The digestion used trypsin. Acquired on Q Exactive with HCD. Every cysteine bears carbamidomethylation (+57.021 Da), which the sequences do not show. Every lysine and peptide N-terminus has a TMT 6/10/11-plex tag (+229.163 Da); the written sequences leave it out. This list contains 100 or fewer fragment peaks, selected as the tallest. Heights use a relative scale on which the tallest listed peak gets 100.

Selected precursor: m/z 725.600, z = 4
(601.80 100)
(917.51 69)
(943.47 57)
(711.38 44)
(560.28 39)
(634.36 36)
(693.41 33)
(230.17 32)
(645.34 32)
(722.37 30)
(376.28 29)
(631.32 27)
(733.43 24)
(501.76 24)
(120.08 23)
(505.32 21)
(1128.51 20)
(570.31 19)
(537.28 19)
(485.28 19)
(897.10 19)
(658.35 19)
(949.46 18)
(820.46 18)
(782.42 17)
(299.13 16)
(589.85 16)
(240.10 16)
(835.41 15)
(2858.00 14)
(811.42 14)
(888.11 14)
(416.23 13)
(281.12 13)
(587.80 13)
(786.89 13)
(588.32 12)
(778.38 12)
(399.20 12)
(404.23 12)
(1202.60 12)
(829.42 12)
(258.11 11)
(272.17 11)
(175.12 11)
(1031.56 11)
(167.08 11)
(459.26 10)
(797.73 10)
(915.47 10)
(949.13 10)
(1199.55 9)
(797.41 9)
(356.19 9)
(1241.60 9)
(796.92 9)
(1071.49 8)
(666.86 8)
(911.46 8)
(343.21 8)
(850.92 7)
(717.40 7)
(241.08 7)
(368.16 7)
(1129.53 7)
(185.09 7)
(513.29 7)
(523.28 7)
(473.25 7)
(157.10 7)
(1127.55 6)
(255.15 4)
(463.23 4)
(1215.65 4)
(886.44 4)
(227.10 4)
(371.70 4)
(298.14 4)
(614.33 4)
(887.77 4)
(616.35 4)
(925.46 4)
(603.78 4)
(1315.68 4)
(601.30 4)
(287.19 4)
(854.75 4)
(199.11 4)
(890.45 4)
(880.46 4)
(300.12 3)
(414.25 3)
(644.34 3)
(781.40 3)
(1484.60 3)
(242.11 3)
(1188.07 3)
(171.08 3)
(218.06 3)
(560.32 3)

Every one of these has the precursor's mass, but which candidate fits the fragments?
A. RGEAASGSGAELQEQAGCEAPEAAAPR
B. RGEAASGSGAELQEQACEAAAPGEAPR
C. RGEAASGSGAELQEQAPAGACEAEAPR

Choose A, RGEAASGSGAELQEQAGCEAPEAAAPR. How many b and y ions match? 24 for A, 16 for B and 16 for C.

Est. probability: 99%
Annotation:
  175.12 y1
  230.17 intact tag
  240.10 GEA-H2O internal
  255.15 y2-NH3
  258.11 GEA internal
  272.17 y2
  298.14 EAP internal
  343.21 y3
  356.19 y7²⁺
  414.25 y4
  473.25 b8²⁺
  485.28 y5
  501.76 b9²⁺
  537.28 b10²⁺
  601.80 b11²⁺
  614.33 y6
  658.35 b12²⁺
  711.38 y7
  722.37 b13²⁺
  778.38 b14-NH3²⁺
  782.42 y8
  786.89 b14²⁺
  850.92 b15²⁺
  886.44 b16²⁺
  911.46 y9
  1071.49 y10
  1128.51 y11
  1199.55 y12
  1202.60 b11
  1315.68 b12